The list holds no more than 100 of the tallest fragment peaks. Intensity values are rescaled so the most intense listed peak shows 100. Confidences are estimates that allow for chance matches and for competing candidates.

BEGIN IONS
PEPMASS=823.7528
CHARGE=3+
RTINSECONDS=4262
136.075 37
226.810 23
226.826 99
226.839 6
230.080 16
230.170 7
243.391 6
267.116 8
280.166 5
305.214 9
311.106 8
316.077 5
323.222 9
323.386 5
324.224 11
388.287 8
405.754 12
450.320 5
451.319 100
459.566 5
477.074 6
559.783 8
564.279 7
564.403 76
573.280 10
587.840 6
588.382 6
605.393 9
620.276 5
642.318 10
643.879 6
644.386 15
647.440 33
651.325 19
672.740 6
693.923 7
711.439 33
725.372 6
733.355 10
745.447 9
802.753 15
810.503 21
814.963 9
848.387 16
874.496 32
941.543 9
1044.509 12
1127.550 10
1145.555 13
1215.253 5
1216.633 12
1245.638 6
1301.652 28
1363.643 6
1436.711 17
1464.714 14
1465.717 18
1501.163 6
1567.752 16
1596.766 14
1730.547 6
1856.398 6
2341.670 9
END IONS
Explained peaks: 451.319 [y1]; 564.403 [y2]; 711.439 [y3]; 874.496 [y4]; 848.387 [b7]; 1044.509 [b9]; 1145.555 [b10]; 573.280 [b10 2+]; 1301.652 [b12]; 651.325 [b12 2+]; 1464.714 [b13]; 647.440 [y3-CH4SO]; 810.503 [y4-CH4SO]; 941.543 [y5-CH4SO]; 1127.550 [b10-H2O]; 564.279 [b10-H2O 2+]; 642.318 [b12-H2O 2+]; 1436.711 [a13]; 311.106 [YM(ox) internal]; 136.075 [imm Y]; 305.214 [whole tag]; 1465.717 [b13 M+1]
Suggested sequence: TGEQFERPVTVGYMYM(ox)LK(tmtpro)
Probability: 0.99
Close rivals: none in contention
Molecular formula: C105[13C]7H174N24[15N]2O32S2
Precursor mass error: -1.6 ppm
Matched intensity: 55%
Bond coverage: 9 of 17
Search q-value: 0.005
Observed mass: 2468.237 Da

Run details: Digestion enzyme: trypsin. Instrument for these spectra: Orbitrap Fusion Lumos.